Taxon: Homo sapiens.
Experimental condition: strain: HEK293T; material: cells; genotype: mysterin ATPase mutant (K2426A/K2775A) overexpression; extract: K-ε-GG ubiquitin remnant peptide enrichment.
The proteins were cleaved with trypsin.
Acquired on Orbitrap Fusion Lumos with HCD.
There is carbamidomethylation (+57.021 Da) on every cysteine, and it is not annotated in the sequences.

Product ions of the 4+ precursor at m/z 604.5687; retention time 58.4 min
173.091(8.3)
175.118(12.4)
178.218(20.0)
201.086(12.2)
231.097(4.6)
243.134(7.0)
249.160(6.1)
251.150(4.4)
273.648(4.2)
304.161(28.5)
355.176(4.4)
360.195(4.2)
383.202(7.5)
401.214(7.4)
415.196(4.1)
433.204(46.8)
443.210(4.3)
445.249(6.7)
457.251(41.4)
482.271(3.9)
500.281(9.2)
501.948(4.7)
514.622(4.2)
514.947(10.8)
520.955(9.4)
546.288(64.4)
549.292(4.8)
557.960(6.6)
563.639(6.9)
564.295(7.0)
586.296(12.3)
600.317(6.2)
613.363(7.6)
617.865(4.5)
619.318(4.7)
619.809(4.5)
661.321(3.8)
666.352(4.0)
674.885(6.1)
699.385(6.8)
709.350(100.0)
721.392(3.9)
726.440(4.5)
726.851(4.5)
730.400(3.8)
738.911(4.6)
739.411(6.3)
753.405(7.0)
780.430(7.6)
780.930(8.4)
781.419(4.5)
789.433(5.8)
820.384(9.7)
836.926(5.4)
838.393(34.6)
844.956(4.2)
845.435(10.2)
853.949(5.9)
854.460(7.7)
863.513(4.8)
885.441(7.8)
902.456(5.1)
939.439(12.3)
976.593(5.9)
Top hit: GTK(gg)VILHLKEDQTEYLEER (very strong, 99%)
Mods: a diglycine remnant of ubiquitin on K3 | Precursor error: +0.6 ppm | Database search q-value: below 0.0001 | Observed mass: 2414.246 Da
Peak annotations: 175.118 y1 | 231.097 internal TE | 243.134 internal LE | 251.150 internal LH | 273.648 y4++ | 304.161 y2 | 355.176 y5++ | 383.202 b3-H2O | 401.214 b3 | 415.196 y3-H2O | 433.204 y3 | 482.271 b4-H2O | 500.281 b4 | 546.288 y4 | 600.317 precursor-NH3++++ | 613.363 b5 | 674.885 b11++ | 709.350 y5 | 730.400 b12-NH3++ | 738.911 b12++ | 739.411 b12++ M+1 | 780.430 b13-H2O++ | 780.930 b13-NH3++ | 789.433 b13++ | 820.384 y6-H2O | 838.393 y6 | 844.956 b14-H2O++ | 845.435 b14-NH3++ | 853.949 b14++ | 863.513 b7 | 939.439 y7 | 976.593 b8